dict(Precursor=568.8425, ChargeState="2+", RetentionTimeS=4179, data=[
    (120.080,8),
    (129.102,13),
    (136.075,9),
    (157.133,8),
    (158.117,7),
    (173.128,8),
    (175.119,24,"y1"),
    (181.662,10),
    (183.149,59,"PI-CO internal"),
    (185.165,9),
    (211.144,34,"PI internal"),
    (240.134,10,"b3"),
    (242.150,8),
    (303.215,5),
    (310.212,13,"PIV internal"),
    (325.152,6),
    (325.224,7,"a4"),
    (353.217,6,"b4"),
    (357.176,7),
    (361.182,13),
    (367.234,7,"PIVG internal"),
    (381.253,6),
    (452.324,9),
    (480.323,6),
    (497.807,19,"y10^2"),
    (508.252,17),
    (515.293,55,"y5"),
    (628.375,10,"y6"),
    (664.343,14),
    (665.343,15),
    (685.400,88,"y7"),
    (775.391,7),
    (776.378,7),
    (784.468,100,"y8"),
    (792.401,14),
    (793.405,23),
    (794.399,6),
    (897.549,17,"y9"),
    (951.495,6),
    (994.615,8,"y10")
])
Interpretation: AAPIVGLPAATR (confidence 99%)
Elemental formula: C51H89N15O14 | Backbone bonds with an ion: 7 of 11 | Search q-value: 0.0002 | Source protein: Probable para-aminobenzoate synthase component I PABD (pabB, O05591) | Position in protein: 436-447 | Protein's organism: Mycobacterium tuberculosis

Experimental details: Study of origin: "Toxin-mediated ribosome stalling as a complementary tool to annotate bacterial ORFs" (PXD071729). Species sampled: Mycobacterium tuberculosis H37Rv. The digesting enzyme was trypsin. Measured on Orbitrap Eclipse.